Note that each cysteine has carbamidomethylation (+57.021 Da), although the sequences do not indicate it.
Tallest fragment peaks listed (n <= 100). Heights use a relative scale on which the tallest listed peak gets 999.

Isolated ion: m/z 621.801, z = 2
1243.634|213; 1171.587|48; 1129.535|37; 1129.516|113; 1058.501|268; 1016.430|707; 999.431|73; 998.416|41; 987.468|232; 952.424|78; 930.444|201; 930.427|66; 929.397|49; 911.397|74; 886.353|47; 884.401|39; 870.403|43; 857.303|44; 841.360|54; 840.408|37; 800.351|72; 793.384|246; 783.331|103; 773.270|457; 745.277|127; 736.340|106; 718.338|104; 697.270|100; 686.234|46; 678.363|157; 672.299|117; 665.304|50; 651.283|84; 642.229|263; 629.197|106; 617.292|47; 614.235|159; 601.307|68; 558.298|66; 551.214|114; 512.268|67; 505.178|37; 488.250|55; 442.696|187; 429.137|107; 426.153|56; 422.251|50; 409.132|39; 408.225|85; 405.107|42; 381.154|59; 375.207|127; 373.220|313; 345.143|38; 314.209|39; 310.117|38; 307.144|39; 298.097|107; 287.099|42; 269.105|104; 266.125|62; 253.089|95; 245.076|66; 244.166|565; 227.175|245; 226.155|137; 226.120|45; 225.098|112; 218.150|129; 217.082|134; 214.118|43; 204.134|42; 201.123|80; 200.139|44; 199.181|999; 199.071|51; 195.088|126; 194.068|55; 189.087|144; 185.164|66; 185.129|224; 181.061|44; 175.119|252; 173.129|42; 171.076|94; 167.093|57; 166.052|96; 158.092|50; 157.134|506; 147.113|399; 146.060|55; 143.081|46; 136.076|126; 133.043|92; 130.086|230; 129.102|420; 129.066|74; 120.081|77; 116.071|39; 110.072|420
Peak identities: 110.072 imm. H; 129.102 y1-H2O; 130.086 y1-NH3; 133.043 imm. C(cam); 147.113 y1; 199.181 a2; 226.155 y2-H2O; 227.175 b2; 244.166 y2; 314.209 b3; 345.143 int. SEQ; 375.207 y3; 426.153 int. QCH; 429.137 int. CHM; 512.268 y4; 672.299 y5; 783.331 y6-NH3; 800.351 y6; 911.397 y7-H2O; 929.397 y7; 998.416 y8-H2O; 999.431 b8; 1016.430 y8; 1129.516 y9
Putative peptide: LLSEQCHMPK
Estimated confidence: 99%
Could also be: n/a
Modified residues: only the fixed ones
Chemical formula: C52H87N15O16S2
Monoisotopic mass: 1241.5897 Da
Precursor neutral mass: 1241.587 Da

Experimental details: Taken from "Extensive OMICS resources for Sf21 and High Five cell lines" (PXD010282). The study covers Spodoptera frugiperda and Trichoplusia ni. Sample conditions: strain: Sf21; material: cells; extract: tryptic peptides, high pH reversed-phase prefractionated; method: MaxQuant Andromeda peak list, HCD FTMS. Proteins were proteolysed with trypsin. The software merged each recognised isotope cluster into one peak at charge 1.